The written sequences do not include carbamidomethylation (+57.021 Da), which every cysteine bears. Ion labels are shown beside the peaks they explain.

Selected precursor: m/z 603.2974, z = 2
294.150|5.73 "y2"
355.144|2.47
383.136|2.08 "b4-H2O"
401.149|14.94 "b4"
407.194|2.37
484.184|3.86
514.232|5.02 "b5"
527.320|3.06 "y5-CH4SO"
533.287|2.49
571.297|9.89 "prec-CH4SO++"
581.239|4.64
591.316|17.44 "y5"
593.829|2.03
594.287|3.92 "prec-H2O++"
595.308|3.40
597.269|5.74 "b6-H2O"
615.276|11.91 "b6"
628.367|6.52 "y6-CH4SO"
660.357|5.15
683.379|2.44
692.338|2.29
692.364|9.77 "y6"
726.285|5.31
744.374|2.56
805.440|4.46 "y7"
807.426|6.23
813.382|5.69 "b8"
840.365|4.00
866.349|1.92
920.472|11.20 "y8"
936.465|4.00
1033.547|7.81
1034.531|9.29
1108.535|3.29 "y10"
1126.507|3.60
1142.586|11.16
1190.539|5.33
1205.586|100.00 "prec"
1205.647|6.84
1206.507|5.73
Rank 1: PGMDITPTVM[Oxidation]K
Probability: 0.99
Monoisotopic mass: 1204.5832 Da | Precursor error: -2.4 ppm | Intensity explained: 68% | Bonds covered: 7 of 10 | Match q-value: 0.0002 | Species: Akkermansia muciniphila | Precursor neutral mass: 1204.580 Da | Residues the ladder does not order: G2-M3, P7-T8, M10-K11

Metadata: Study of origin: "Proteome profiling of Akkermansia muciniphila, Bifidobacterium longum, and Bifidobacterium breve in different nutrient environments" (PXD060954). Species sampled: Akkermansia muciniphila ATCC BAA-835. Conditions of this sample: strain: ATCC BAA-835; treatment: monoculture; medium: BHI base medium; material: cell pellet; time: 24 h. Protease for the digest: trypsin. Instrument: timsTOF Pro.